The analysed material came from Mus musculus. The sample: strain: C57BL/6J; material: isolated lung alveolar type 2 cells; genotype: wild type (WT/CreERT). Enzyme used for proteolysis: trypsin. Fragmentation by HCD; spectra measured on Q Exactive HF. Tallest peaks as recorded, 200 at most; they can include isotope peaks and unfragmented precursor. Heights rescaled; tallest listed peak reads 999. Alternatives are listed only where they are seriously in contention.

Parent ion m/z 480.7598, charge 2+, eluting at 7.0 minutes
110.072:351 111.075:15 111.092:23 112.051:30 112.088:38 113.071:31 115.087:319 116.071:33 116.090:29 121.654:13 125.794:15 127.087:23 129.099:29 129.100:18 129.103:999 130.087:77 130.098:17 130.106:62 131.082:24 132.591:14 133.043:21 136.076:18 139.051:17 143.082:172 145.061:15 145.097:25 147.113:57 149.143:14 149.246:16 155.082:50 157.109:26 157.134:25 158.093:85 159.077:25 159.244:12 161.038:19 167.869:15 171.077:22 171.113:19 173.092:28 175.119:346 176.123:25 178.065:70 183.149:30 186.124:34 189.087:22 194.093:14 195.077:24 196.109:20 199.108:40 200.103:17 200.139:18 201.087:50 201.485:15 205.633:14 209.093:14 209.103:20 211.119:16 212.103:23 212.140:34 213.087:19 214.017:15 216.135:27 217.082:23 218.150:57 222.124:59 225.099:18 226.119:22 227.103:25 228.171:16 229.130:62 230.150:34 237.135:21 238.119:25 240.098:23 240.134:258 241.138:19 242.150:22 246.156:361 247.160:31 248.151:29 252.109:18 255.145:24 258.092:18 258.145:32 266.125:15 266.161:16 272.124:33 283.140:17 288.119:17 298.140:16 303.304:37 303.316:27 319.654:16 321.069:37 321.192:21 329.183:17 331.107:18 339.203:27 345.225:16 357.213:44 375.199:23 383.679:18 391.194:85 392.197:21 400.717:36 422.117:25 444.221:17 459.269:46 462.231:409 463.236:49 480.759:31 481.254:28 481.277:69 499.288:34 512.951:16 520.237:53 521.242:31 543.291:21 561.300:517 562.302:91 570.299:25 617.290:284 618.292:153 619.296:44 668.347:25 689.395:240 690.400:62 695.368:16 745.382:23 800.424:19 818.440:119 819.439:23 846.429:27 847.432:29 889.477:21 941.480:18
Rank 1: AAEKVSEAR
Probability correct: 0.99
Other contenders: none in contention
Modifications: none; Monoisotopic mass: 959.5036 Da; Precursor error: +1.5 ppm; Bond coverage: 8 of 8; From protein: V-type proton ATPase subunit G 1 (Atp6v1g1, Q9CR51); Species: Mus musculus; Measured neutral mass: 959.505 Da; Residues the ladder does not order: none
Peak assignments: 561.300 y5 | 462.231 y4 | 246.156 y2 | 175.119 y1 | 115.087 a2 | 240.134 EK-H2O internal | 689.395 y6 | 143.082 b2 | 818.440 y7 | 562.302 y5 13C | 158.093 y1-NH3 | 229.130 y2-NH3 | 690.400 y6 13C | 201.087 AE internal | 463.236 y4 13C | 357.213 EKV internal | 112.088 immonium R-NH3 | 400.717 y7-H2O^2+ | 230.150 EK-CO internal | 499.288 b5 | 272.124 b3 | 258.145 EK internal | 480.759 precursor^2+ | 247.160 y2 13C | 116.090 a2 13C | 173.092 AE-CO internal | 339.203 EKV-H2O internal | 157.109 y1-H2O | 176.123 y1 13C | 217.082 SE internal | 375.199 y3 | 819.439 y7 13C | 189.087 SE-CO internal | 889.477 y8 | 543.291 y5-H2O | 241.138 EK-H2O internal 13C | 800.424 y7-H2O | 444.221 y4-H2O | 288.119 SEA internal | 329.183 AEK internal | 228.171 KV internal